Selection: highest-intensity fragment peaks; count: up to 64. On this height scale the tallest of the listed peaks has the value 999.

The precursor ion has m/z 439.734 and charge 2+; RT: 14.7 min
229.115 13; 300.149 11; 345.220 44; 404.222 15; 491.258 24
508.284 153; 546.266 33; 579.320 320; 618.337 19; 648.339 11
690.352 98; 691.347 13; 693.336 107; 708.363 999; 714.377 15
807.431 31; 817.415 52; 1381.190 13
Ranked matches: {"AVEAYGLR": 0.99}
Mods: none | Calculated monoisotopic mass: 877.4658 Da | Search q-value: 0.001 | Protein: Cation/H+ exchanger transmembrane domain-containing protein (PDIGIT_LOCUS10879, A0A9W4ULA0) | Residues: 536-543 | Protein's organism: Periconia digitata
Assignments: 229.115 = internal VE | 345.220 = y(3) | 404.222 = y(7)^2 | 491.258 = y(4)-NH3 | 508.284 = y(4) | 579.320 = y(5) | 690.352 = y(6)-H2O | 708.363 = y(6) | 807.431 = y(7)

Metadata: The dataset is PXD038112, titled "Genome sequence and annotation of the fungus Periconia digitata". Derived from Periconia digitata. Proteolysis was carried out with trypsin. Tandem mass spectra were obtained on timsTOF Pro.